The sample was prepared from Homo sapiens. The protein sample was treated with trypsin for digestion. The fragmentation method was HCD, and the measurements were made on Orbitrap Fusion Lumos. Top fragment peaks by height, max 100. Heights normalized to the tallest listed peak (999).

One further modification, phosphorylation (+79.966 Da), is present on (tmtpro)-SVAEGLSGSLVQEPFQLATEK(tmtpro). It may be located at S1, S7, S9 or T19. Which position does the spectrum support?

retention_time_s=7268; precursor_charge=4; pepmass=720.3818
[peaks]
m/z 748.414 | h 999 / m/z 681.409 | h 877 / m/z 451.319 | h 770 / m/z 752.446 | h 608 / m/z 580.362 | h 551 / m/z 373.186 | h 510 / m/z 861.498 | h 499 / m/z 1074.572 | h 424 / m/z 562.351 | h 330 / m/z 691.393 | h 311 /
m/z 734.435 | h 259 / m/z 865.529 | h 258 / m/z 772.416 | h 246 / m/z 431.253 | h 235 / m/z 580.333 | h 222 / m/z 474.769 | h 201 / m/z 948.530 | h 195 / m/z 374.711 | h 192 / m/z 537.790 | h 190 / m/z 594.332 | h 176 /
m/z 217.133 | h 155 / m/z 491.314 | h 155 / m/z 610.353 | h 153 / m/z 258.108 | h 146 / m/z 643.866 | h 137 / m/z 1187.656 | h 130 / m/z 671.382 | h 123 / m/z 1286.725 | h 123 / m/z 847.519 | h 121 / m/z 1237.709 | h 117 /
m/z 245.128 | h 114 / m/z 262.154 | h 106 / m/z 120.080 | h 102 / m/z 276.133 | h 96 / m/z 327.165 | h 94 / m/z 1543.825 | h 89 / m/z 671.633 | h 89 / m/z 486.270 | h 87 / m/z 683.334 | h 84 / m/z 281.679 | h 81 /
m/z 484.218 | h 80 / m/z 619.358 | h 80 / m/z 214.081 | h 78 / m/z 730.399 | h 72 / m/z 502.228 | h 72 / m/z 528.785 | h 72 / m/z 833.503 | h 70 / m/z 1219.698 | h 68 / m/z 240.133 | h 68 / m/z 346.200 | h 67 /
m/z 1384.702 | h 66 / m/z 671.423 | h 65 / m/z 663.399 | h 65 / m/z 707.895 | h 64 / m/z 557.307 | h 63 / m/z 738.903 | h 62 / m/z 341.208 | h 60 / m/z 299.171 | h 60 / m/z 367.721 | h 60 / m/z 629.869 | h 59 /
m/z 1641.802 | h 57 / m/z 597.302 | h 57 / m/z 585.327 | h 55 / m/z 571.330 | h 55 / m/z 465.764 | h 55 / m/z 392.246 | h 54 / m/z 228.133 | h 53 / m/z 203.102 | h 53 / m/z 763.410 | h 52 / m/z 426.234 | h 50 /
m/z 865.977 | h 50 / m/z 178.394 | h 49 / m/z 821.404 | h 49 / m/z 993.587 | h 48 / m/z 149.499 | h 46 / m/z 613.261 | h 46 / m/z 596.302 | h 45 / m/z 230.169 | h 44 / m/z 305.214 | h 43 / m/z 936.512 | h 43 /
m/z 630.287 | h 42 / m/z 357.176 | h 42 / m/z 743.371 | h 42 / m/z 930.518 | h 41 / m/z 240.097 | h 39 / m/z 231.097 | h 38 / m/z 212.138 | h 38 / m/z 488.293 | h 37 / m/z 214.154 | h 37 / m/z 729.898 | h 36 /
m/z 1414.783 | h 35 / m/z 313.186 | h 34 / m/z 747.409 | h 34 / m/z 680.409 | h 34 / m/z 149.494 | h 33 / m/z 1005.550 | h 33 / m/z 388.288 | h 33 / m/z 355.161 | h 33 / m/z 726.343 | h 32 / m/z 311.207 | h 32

Position of the modification: S9. Written out: (tmtpro)-SVAEGLSGS(ph)LVQEPFQLATEK(tmtpro). S9 fits b7 at 948.530 and b8 at 1005.550; the alternative, S7, fails to. Putting the modification on S9 matches b4 at 691.393, b5 at 748.414 and b6 at 861.498; putting it on S1 does not. y3 at 681.409, y4 at 752.446 and y5 at 865.529 can be explained by S9 but not by T19.

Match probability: 99%
Identified fragments:
748.414	b5
681.409	y3
451.319	y1
752.446	y4
580.362	y2
373.186	PFQ internal
861.498	b6
1074.572	b9-98
562.351	b3
691.393	b4
734.435	y4-18
865.529	y5
948.530	b7
217.133	PF-28 internal
491.314	b2
610.353	y8-18^2
258.108	QE internal
1187.656	b10-98
1286.725	b11-98
847.519	y5-18
1237.709	y8
245.128	PF internal
120.080	Imm-F
276.133	FQ internal
1543.825	b13-98
486.270	PFQL internal
281.679	y2-18^2
619.358	y8^2
730.399	b5-18
502.228	QEPF internal
833.503	a6
1219.698	y8-18
1384.702	b11
663.399	y3-18
557.307	PFQLA internal
738.903	y10-18^2
341.208	y3^2
367.721	y4-18^2
1641.802	b13
392.246	b1
228.133	VQ internal
203.102	TE-28 internal
993.587	y6
305.214	whole tag
357.176	VQE internal
930.518	b7-18
240.097	QE-18 internal
231.097	TE internal
488.293	y6-18^2
1414.783	b12-98
313.186	QLA internal
1005.550	b8
355.161	QEP internal